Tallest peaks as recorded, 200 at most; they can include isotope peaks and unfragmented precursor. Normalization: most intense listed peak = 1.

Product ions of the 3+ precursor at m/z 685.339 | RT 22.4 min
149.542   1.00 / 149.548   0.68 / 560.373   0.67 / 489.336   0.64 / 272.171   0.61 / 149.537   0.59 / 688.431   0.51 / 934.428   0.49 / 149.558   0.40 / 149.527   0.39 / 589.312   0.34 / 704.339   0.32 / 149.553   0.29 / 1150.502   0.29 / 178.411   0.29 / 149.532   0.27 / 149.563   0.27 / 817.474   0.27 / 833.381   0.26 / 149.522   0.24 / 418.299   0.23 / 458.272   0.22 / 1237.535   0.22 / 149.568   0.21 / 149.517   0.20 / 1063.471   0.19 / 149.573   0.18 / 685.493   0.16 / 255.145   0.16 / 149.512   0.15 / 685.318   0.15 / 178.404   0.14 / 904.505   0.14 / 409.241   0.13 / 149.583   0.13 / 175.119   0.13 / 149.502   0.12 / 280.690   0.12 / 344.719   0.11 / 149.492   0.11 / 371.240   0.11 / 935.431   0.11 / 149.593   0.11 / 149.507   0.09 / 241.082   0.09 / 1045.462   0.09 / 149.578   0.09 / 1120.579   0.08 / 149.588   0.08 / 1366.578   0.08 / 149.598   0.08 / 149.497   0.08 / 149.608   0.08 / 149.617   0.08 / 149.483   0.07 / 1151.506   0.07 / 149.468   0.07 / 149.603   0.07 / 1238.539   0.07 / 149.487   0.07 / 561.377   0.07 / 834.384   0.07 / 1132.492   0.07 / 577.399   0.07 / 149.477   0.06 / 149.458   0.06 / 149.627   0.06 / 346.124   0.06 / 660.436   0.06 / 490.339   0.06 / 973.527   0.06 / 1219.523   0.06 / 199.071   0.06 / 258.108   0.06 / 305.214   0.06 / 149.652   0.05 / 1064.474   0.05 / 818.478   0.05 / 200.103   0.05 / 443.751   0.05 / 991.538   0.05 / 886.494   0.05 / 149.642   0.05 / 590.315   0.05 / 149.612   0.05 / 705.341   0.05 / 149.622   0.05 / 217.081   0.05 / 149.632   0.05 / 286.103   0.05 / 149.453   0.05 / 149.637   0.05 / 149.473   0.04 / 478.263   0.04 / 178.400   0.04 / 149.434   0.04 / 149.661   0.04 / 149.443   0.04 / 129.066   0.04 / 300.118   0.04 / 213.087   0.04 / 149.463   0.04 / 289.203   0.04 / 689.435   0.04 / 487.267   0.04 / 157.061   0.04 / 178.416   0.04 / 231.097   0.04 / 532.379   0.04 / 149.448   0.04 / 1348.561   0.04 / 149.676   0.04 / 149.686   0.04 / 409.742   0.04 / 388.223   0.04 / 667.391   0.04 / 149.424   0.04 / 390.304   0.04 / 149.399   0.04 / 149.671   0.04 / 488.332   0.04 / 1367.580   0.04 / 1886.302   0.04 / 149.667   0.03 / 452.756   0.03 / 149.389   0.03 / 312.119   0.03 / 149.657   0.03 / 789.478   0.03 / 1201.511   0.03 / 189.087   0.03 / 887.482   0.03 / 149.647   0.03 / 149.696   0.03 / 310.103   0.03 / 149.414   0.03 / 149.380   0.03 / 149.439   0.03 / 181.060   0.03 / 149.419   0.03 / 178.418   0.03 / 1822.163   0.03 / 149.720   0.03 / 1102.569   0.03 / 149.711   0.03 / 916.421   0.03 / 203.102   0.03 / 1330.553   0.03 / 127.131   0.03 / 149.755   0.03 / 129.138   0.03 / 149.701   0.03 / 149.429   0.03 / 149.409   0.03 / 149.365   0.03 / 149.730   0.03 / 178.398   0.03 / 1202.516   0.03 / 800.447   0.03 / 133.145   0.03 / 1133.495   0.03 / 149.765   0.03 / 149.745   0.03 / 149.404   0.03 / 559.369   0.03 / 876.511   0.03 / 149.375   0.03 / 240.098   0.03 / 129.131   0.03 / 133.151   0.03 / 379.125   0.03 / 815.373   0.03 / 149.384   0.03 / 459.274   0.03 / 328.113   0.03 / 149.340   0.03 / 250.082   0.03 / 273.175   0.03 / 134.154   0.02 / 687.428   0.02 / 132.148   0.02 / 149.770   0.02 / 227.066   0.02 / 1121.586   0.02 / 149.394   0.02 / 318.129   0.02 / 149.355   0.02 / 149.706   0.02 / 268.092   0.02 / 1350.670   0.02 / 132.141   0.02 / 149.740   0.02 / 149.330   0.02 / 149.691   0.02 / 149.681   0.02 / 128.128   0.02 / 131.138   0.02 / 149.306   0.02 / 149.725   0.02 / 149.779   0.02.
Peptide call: [TMTpro]-LAAQESSETEDMSVPR (99%)
Mods: a TMTpro tag on the N-terminus | Theoretical neutral mass: 2052.9958 Da | Intensity explained: 45% | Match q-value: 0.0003 | Species: Homo sapiens | Residues whose order the peaks leave open: none
Peaks accounted for:
560.373 b3
489.336 b2
272.171 y2
688.431 b4
934.428 y8
589.312 y5
704.339 y6
1150.502 y10
817.474 b5
833.381 y7
418.299 b1
458.272 y4
1237.535 y11
1063.471 y9
255.145 y2-NH3
904.505 b6
175.119 y1
371.240 y3
935.431 y8 isotope
1045.462 y9-H2O
1120.579 b8
1366.578 y12
1151.506 y10 isotope
1238.539 y11 isotope
561.377 b3 isotope
834.384 y7 isotope
1132.492 y10-H2O
346.124 internal TED
660.436 a4
490.339 b2 isotope
973.527 b7-H2O
1219.523 y11-H2O
199.071 internal ES-H2O
258.108 internal QE
305.214 tag ion
1064.474 y9 isotope
818.478 b5 isotope
200.103 internal AQ
991.538 b7
886.494 b6-H2O
590.315 y5 isotope
705.341 y6 isotope
217.081 internal ES
300.118 internal SET-H2O
213.087 internal ET-H2O
689.435 b4 isotope
231.097 internal ET
532.379 a3
1348.561 y12-H2O
390.304 a1
1367.580 y12 isotope
789.478 a5
189.087 internal ES-CO
887.482 b6-NH3
1102.569 b8-H2O
916.421 y8-H2O
203.102 internal ET-CO
127.131 tag reporter
129.138 tag reporter
800.447 b5-NH3
133.145 tag reporter
1133.495 y10-H2O isotope
876.511 a6
240.098 internal QE-H2O
129.131 tag reporter
133.151 tag reporter
815.373 y7-H2O
459.274 y4 isotope
328.113 internal TED-H2O
273.175 y2 isotope
134.154 tag reporter
132.148 tag reporter
1121.586 b8 isotope
318.129 internal SET
1350.670 b10
132.141 tag reporter
128.128 tag reporter
131.138 tag reporter

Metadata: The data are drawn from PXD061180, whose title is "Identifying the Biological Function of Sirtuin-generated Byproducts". The sample originates from Homo sapiens. The sample: strain: HCT116; material: cell lysate; extract: soluble fraction after 48-58 °C heat gradient; multiplexed treatments: water control, O-acetyl-ADP-ribose, ADP-ribose, nicotinamide, NAD, AMP (1 mM each). Cleavage enzyme: trypsin. The mass spectrometer used was Orbitrap Fusion Lumos, with HCD as the fragmentation method.